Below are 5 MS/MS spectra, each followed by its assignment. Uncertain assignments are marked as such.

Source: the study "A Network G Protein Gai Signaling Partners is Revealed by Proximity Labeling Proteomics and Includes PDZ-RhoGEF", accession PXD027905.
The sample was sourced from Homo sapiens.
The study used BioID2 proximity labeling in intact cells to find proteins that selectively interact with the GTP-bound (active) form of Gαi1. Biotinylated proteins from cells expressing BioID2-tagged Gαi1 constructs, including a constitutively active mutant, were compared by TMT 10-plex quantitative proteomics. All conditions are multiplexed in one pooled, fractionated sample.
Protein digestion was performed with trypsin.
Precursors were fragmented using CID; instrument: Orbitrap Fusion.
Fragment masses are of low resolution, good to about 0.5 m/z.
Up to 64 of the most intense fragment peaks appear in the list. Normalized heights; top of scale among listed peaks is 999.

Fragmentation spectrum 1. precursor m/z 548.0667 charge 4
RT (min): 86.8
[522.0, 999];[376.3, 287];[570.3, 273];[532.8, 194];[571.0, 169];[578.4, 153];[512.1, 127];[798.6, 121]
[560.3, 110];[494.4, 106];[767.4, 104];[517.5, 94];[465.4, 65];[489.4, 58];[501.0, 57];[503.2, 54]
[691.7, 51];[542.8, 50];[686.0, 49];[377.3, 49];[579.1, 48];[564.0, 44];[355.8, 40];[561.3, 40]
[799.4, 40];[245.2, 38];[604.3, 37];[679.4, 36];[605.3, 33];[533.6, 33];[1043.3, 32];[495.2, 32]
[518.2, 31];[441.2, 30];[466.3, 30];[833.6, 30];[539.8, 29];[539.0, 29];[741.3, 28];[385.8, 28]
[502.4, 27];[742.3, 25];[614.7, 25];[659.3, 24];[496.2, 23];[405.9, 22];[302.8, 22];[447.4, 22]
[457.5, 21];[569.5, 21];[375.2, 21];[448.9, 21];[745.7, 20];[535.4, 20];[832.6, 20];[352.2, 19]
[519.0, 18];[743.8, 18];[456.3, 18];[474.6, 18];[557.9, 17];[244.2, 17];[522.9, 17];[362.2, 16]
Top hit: (+229.16)-M(+57.02)EGDLK(+229.16)APEVDIK(+229.16)
Chance of being right: 20%
Not ruled out: (+229.16)-ME(+57.02)GDLK(+229.16)APEVDIK(+229.16) - 10%; (+229.16)-MEGD(+57.02)LK(+229.16)APEVDIK(+229.16) - 10%
The fragments leave the site open.
Neutral mass: 2188.238 Da
Assignments (top candidate):
[522.0, 999] <n/a>;[376.3, 287] <y1+>;[570.3, 273] <n/a>;[532.8, 194] <n/a>;[571.0, 169] <n/a>;[578.4, 153] <n/a>;[512.1, 127] <n/a>;[798.6, 121] <n/a>
[560.3, 110] <n/a>;[494.4, 106] <n/a>;[767.4, 104] <n/a>;[517.5, 94] <n/a>;[465.4, 65] <y6++>;[489.4, 58] <y2+>;[501.0, 57] <y7++>;[503.2, 54] <n/a>
[691.7, 51] <n/a>;[542.8, 50] <n/a>;[686.0, 49] <n/a>;[377.3, 49] <y1+ M+1>;[579.1, 48] <n/a>;[564.0, 44] <n/a>;[355.8, 40] <n/a>;[561.3, 40] <n/a>
[799.4, 40] <n/a>;[245.2, 38] <n/a>;[604.3, 37] <n/a>;[679.4, 36] <n/a>;[605.3, 33] <n/a>;[533.6, 33] <n/a>;[1043.3, 32] <n/a>;[495.2, 32] <n/a>
[518.2, 31] <n/a>;[441.2, 30] <n/a>;[466.3, 30] <n/a>;[833.6, 30] <n/a>;[539.8, 29] <n/a>;[539.0, 29] <n/a>;[741.3, 28] <n/a>;[385.8, 28] <n/a>
[502.4, 27] <n/a>;[742.3, 25] <n/a>;[614.7, 25] <n/a>;[659.3, 24] <n/a>;[496.2, 23] <n/a>;[405.9, 22] <n/a>;[302.8, 22] <n/a>;[447.4, 22] <n/a>
[457.5, 21] <n/a>;[569.5, 21] <n/a>;[375.2, 21] <n/a>;[448.9, 21] <n/a>;[745.7, 20] <n/a>;[535.4, 20] <n/a>;[832.6, 20] <n/a>;[352.2, 19] <n/a>
[519.0, 18] <n/a>;[743.8, 18] <n/a>;[456.3, 18] <n/a>;[474.6, 18] <n/a>;[557.9, 17] <n/a>;[244.2, 17] <n/a>;[522.9, 17] <n/a>;[362.2, 16] <n/a>

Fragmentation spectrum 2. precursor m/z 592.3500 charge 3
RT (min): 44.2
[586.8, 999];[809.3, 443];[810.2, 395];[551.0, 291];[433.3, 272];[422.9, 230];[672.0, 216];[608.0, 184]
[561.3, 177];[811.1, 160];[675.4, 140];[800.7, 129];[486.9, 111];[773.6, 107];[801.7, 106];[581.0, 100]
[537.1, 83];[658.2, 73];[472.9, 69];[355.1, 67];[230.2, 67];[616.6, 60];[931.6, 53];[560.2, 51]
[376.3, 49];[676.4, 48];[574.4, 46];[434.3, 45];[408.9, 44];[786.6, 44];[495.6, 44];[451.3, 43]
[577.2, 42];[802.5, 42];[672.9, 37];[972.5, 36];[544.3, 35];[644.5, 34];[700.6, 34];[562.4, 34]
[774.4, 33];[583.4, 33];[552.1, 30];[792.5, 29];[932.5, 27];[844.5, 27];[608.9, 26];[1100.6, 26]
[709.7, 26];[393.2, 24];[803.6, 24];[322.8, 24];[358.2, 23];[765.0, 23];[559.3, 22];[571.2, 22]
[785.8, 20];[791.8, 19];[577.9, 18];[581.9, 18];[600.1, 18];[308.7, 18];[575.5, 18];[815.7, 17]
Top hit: (+229.16)-K(+229.16)AE(+57.02)GAQNQGK(+229.16)
Chance of being right: 70%
Neutral mass: 1774.028 Da
Assignments:
[586.8, 999] <n/a>;[809.3, 443] <n/a>;[810.2, 395] <n/a>;[551.0, 291] <b6++>;[433.3, 272] <y2+>;[422.9, 230] <b3++>;[672.0, 216] <b8++>;[608.0, 184] <b7++>
[561.3, 177] <y3+>;[811.1, 160] <n/a>;[675.4, 140] <y4+>;[800.7, 129] <n/a>;[486.9, 111] <b5++>;[773.6, 107] <n/a>;[801.7, 106] <n/a>;[581.0, 100] <n/a>
[537.1, 83] <n/a>;[658.2, 73] <n/a>;[472.9, 69] <n/a>;[355.1, 67] <n/a>;[230.2, 67] <n/a>;[616.6, 60] <n/a>;[931.6, 53] <y7+>;[560.2, 51] <n/a>
[376.3, 49] <y1+>;[676.4, 48] <y4+ M+1>;[574.4, 46] <n/a>;[434.3, 45] <y2+ M+1>;[408.9, 44] <n/a>;[786.6, 44] <n/a>;[495.6, 44] <n/a>;[451.3, 43] <b4++>
[577.2, 42] <n/a>;[802.5, 42] <n/a>;[672.9, 37] <n/a>;[972.5, 36] <b5+>;[544.3, 35] <y3-NH3+>;[644.5, 34] <n/a>;[700.6, 34] <n/a>;[562.4, 34] <y3+ M+1>
[774.4, 33] <n/a>;[583.4, 33] <n/a>;[552.1, 30] <n/a>;[792.5, 29] <n/a>;[932.5, 27] <y7+ M+1>;[844.5, 27] <b3+>;[608.9, 26] <n/a>;[1100.6, 26] <b6+>
[709.7, 26] <n/a>;[393.2, 24] <n/a>;[803.6, 24] <n/a>;[322.8, 24] <n/a>;[358.2, 23] <n/a>;[765.0, 23] <n/a>;[559.3, 22] <y8++>;[571.2, 22] <n/a>
[785.8, 20] <n/a>;[791.8, 19] <n/a>;[577.9, 18] <n/a>;[581.9, 18] <n/a>;[600.1, 18] <n/a>;[308.7, 18] <n/a>;[575.5, 18] <n/a>;[815.7, 17] <n/a>

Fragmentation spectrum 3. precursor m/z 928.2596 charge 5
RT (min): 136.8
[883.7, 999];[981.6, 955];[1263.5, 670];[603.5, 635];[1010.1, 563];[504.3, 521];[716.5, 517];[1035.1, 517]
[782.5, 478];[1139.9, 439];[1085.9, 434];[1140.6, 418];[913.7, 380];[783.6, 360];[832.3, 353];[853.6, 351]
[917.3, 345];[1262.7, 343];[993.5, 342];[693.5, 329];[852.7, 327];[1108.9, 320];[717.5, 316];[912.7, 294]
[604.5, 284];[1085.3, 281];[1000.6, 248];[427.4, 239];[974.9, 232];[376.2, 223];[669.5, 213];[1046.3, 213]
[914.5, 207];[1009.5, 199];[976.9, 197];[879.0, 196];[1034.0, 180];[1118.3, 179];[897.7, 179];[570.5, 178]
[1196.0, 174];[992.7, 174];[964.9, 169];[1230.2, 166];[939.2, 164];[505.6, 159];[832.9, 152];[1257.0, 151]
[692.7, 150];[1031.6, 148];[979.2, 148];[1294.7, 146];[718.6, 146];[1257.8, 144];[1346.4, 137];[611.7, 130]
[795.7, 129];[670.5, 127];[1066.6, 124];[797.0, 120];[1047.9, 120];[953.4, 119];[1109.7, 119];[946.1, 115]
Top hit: (+229.16)-LGGIVLPNDGQC(+57.02)HLENN(+0.98)MYTMSHYYDYPSIAHLVQK(+229.16)
Chance of being right: 35%
Not ruled out: (+229.16)-LGGIVLPNDGQC(+57.02)HLEN(+0.98)NMYTMSHYYDYPSIAHLVQK(+229.16) - 35%; (+229.16)-LGGIVLPN(+0.98)DGQC(+57.02)HLENNMYTMSHYYDYPSIAHLVQK(+229.16) - 20%
The fragments leave the site open.
Protein match: Integrin beta-1 (ITGB1, P05556); Protein's organism: Homo sapiens; Neutral mass: 4636.262 Da
Assignments (top candidate):
[883.7, 999] <n/a>;[981.6, 955] <n/a>;[1263.5, 670] <n/a>;[603.5, 635] <y3+>;[1010.1, 563] <n/a>;[504.3, 521] <y2+>;[716.5, 517] <y4+>;[1035.1, 517] <n/a>
[782.5, 478] <b6+>;[1139.9, 439] <b27+++>;[1085.9, 434] <n/a>;[1140.6, 418] <n/a>;[913.7, 380] <y13++>;[783.6, 360] <n/a>;[832.3, 353] <y12++>;[853.6, 351] <y5+>
[917.3, 345] <b15++>;[1262.7, 343] <n/a>;[993.5, 342] <n/a>;[693.5, 329] <n/a>;[852.7, 327] <b14++>;[1108.9, 320] <b9+>;[717.5, 316] <y4+ M+1>;[912.7, 294] <n/a>
[604.5, 284] <y3+ M+1>;[1085.3, 281] <b26+++>;[1000.6, 248] <n/a>;[427.4, 239] <y5++>;[974.9, 232] <n/a>;[376.2, 223] <y1+>;[669.5, 213] <b5+>;[1046.3, 213] <n/a>
[914.5, 207] <n/a>;[1009.5, 199] <n/a>;[976.9, 197] <n/a>;[879.0, 196] <n/a>;[1034.0, 180] <n/a>;[1118.3, 179] <n/a>;[897.7, 179] <n/a>;[570.5, 178] <b4+>
[1196.0, 174] <n/a>;[992.7, 174] <b24+++>;[964.9, 169] <n/a>;[1230.2, 166] <n/a>;[939.2, 164] <n/a>;[505.6, 159] <n/a>;[832.9, 152] <n/a>;[1257.0, 151] <n/a>
[692.7, 150] <n/a>;[1031.6, 148] <b17++>;[979.2, 148] <y22+++>;[1294.7, 146] <b21++>;[718.6, 146] <n/a>;[1257.8, 144] <n/a>;[1346.4, 137] <y20++>;[611.7, 130] <y9++>
[795.7, 129] <n/a>;[670.5, 127] <n/a>;[1066.6, 124] <n/a>;[797.0, 120] <n/a>;[1047.9, 120] <n/a>;[953.4, 119] <n/a>;[1109.7, 119] <b9+ M+1>;[946.1, 115] <n/a>

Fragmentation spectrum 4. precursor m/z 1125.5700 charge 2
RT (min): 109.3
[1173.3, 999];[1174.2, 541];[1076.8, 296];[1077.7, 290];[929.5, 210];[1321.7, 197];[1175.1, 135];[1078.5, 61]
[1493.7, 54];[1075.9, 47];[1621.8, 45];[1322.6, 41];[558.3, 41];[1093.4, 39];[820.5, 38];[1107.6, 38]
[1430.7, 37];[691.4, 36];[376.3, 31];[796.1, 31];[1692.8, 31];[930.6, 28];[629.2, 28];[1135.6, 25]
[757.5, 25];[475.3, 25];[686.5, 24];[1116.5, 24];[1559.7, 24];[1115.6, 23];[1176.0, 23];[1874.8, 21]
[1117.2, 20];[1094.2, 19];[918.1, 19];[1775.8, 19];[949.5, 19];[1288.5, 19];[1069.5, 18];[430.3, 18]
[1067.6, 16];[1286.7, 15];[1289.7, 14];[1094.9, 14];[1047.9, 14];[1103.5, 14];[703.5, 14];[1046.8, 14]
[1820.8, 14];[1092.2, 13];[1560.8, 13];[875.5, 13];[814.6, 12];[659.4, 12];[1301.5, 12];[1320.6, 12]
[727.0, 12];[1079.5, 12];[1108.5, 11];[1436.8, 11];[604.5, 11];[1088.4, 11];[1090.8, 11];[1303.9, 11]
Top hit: (+229.16)-SIQAGAGDGEWEESEVK(+229.16)
Chance of being right: 99%
Protein match: Neuroblast differentiation-associated protein AHNAK (AHNAK, Q09666); Protein's organism: Homo sapiens; Neutral mass: 2249.125 Da; Order not shown by the fragments: S1-Q3, G7-D8, G9-E10, S14-E15
Assignments:
[1173.3, 999] <n/a>;[1174.2, 541] <n/a>;[1076.8, 296] <n/a>;[1077.7, 290] <n/a>;[929.5, 210] <b8+>;[1321.7, 197] <y9+>;[1175.1, 135] <n/a>;[1078.5, 61] <n/a>
[1493.7, 54] <y11+>;[1075.9, 47] <n/a>;[1621.8, 45] <y13+>;[1322.6, 41] <y9+ M+1>;[558.3, 41] <b3+>;[1093.4, 39] <n/a>;[820.5, 38] <y5+>;[1107.6, 38] <n/a>
[1430.7, 37] <b12+>;[691.4, 36] <y4+>;[376.3, 31] <y1+>;[796.1, 31] <n/a>;[1692.8, 31] <y14+>;[930.6, 28] <b8+ M+1>;[629.2, 28] <n/a>;[1135.6, 25] <y7+>
[757.5, 25] <b6+>;[475.3, 25] <y2+>;[686.5, 24] <b5+>;[1116.5, 24] <precursor-H2O++>;[1559.7, 24] <b13+>;[1115.6, 23] <b10+>;[1176.0, 23] <n/a>;[1874.8, 21] <b16+>
[1117.2, 20] <n/a>;[1094.2, 19] <n/a>;[918.1, 19] <n/a>;[1775.8, 19] <b15+>;[949.5, 19] <y6+>;[1288.5, 19] <n/a>;[1069.5, 18] <n/a>;[430.3, 18] <n/a>
[1067.6, 16] <n/a>;[1286.7, 15] <n/a>;[1289.7, 14] <n/a>;[1094.9, 14] <n/a>;[1047.9, 14] <n/a>;[1103.5, 14] <n/a>;[703.5, 14] <n/a>;[1046.8, 14] <n/a>
[1820.8, 14] <n/a>;[1092.2, 13] <n/a>;[1560.8, 13] <b13+ M+1>;[875.5, 13] <n/a>;[814.6, 12] <n/a>;[659.4, 12] <n/a>;[1301.5, 12] <n/a>;[1320.6, 12] <n/a>
[727.0, 12] <n/a>;[1079.5, 12] <n/a>;[1108.5, 11] <n/a>;[1436.8, 11] <n/a>;[604.5, 11] <n/a>;[1088.4, 11] <n/a>;[1090.8, 11] <n/a>;[1303.9, 11] <n/a>

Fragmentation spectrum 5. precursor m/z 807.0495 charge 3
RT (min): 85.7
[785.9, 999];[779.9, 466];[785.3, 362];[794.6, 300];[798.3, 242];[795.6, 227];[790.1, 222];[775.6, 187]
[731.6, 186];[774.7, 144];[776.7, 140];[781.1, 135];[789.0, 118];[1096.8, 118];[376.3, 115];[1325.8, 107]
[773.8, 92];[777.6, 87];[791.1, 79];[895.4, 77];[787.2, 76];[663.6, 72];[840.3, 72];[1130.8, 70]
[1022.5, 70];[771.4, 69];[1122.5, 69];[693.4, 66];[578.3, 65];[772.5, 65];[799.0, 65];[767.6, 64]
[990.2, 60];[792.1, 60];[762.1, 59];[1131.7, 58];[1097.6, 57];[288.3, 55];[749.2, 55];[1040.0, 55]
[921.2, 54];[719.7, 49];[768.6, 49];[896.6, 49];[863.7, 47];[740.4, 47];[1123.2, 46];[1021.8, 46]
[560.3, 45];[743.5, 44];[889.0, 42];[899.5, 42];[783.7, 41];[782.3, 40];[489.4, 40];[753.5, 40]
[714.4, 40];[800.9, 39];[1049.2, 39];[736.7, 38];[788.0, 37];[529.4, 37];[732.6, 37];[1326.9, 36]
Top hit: (+229.16)-FTNSDTPTSFNHM(+15.99)DSDK(+229.16) picked at isotope +1
Chance of being right: 98%
Protein match: Torsin-1A-interacting protein 2 (TOR1AIP2, Q8NFQ8); Protein's organism: Homo sapiens; Neutral mass: 2418.127 Da (M+1 peak); Order not shown by the fragments: F1-D5, P7-T8, S9-H12, S15-D16
Assignments:
[785.9, 999] <n/a>;[779.9, 466] <n/a>;[785.3, 362] <n/a>;[794.6, 300] <b5+>;[798.3, 242] <n/a>;[795.6, 227] <n/a>;[790.1, 222] <b12++>;[775.6, 187] <n/a>
[731.6, 186] <n/a>;[774.7, 144] <n/a>;[776.7, 140] <n/a>;[781.1, 135] <b12-H2O++>;[789.0, 118] <n/a>;[1096.8, 118] <n/a>;[376.3, 115] <y1+>;[1325.8, 107] <y9+>
[773.8, 92] <n/a>;[777.6, 87] <n/a>;[791.1, 79] <n/a>;[895.4, 77] <b6+>;[787.2, 76] <n/a>;[663.6, 72] <y9++>;[840.3, 72] <y5+>;[1130.8, 70] <n/a>
[1022.5, 70] <n/a>;[771.4, 69] <n/a>;[1122.5, 69] <n/a>;[693.4, 66] <y4+>;[578.3, 65] <y3+>;[772.5, 65] <n/a>;[799.0, 65] <n/a>;[767.6, 64] <n/a>
[990.2, 60] <n/a>;[792.1, 60] <n/a>;[762.1, 59] <n/a>;[1131.7, 58] <n/a>;[1097.6, 57] <n/a>;[288.3, 55] <n/a>;[749.2, 55] <n/a>;[1040.0, 55] <n/a>
[921.2, 54] <b14++>;[719.7, 49] <n/a>;[768.6, 49] <n/a>;[896.6, 49] <b6+ M+1>;[863.7, 47] <b13++>;[740.4, 47] <n/a>;[1123.2, 46] <n/a>;[1021.8, 46] <n/a>
[560.3, 45] <y3-H2O+>;[743.5, 44] <n/a>;[889.0, 42] <n/a>;[899.5, 42] <n/a>;[783.7, 41] <n/a>;[782.3, 40] <n/a>;[489.4, 40] <n/a>;[753.5, 40] <n/a>
[714.4, 40] <n/a>;[800.9, 39] <n/a>;[1049.2, 39] <n/a>;[736.7, 38] <n/a>;[788.0, 37] <n/a>;[529.4, 37] <n/a>;[732.6, 37] <n/a>;[1326.9, 36] <y9+ M+1>